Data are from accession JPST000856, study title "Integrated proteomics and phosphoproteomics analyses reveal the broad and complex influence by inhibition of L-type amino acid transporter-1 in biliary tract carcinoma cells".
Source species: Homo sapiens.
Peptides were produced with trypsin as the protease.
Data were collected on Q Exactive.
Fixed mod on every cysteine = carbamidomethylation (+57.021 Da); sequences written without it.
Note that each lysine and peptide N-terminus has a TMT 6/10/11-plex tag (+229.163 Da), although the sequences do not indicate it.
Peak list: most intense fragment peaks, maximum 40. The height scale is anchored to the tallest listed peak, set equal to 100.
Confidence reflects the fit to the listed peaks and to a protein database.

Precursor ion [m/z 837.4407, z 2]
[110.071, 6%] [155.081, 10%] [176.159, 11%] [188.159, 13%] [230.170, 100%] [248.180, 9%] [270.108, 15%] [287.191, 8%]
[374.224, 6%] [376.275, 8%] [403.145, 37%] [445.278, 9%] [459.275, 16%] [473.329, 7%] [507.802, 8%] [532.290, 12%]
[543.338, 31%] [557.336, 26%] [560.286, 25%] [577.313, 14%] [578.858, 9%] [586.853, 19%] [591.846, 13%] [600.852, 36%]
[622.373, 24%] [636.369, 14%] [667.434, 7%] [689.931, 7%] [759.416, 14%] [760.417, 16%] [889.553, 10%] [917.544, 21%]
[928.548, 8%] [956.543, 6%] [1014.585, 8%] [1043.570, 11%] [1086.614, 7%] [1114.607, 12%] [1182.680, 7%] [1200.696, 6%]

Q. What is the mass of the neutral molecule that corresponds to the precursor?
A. 1672.867 Da, where the mass equals 2 times (m/z − 1.00728).

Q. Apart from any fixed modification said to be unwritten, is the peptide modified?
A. No reportable modification.

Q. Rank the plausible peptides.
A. GSGEKPVSAPGDD
ID confidence: 0.99

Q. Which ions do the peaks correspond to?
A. 403.145 is y4, 287.191 is b1, 374.224 is b2, 560.286 is b4, 917.544 is b5, 507.802 is b6 2+, 557.336 is b7 2+, 1200.696 is b8, 600.852 is b8 2+, 636.369 is b9 2+, 1182.680 is b8-H2O, 591.846 is b8-H2O 2+, 532.290 is a4, 889.553 is a5, 270.108 is internal-PGD, 230.170 is cleaved tag

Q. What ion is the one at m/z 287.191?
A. m/z 287.191, ion b1, the first residue (G), charge 1+.